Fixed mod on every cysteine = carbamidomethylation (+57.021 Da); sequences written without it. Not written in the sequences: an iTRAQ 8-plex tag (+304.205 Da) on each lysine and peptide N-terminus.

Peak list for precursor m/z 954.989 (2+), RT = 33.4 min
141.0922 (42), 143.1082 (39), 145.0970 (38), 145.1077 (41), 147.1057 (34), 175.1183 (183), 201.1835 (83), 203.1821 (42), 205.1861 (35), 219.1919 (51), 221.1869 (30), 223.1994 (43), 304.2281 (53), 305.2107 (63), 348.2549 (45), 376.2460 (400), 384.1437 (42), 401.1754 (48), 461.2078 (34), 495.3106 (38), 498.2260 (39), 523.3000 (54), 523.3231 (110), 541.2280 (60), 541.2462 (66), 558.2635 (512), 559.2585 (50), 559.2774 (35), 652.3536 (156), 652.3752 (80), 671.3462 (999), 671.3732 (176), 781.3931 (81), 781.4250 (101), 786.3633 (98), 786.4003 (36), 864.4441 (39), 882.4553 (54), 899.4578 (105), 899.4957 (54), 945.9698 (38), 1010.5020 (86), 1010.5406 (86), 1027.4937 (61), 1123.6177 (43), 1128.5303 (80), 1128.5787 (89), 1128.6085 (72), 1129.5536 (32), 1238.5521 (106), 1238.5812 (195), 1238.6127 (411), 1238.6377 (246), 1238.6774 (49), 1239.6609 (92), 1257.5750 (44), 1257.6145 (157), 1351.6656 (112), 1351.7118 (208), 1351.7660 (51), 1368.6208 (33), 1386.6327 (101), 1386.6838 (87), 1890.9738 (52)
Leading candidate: AFEETQIDIPGGGDR 0.99
Explained intensity: 60%
From protein: Plectin (PYGM, A0ABI7VTX6)
Residues: 3952-3966
Neutral mass: 1907.963 Da
Order not shown by the fragments: G11-D14
Ions assigned: y1 at 175.1183, y5 at 461.2078, y6 at 558.2635, y7 at 671.3462, y8 at 786.3633, y9 at 899.4578, y11 at 1128.5787, y12 at 1257.6145, y13 at 1386.6327, b1 at 376.2460, b2 at 523.3231, b3 at 652.3536, b4 at 781.3931, b5 at 882.4553, b6 at 1010.5020, b8 at 1238.6127, b9 at 1351.7118, y6-NH3 at 541.2280, y13-H2O at 1368.6208, b5-H2O at 864.4441, a1 at 348.2549, precursor-H2O 2+ at 945.9698, cleaved tag at 305.2107

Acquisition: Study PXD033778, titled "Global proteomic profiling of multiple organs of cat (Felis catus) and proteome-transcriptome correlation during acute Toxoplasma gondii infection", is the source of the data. Sample origin: Felis catus. Conditions of this sample: time: 7 days post-infection. Digestion enzyme: trypsin. The instrument was TripleTOF 5600.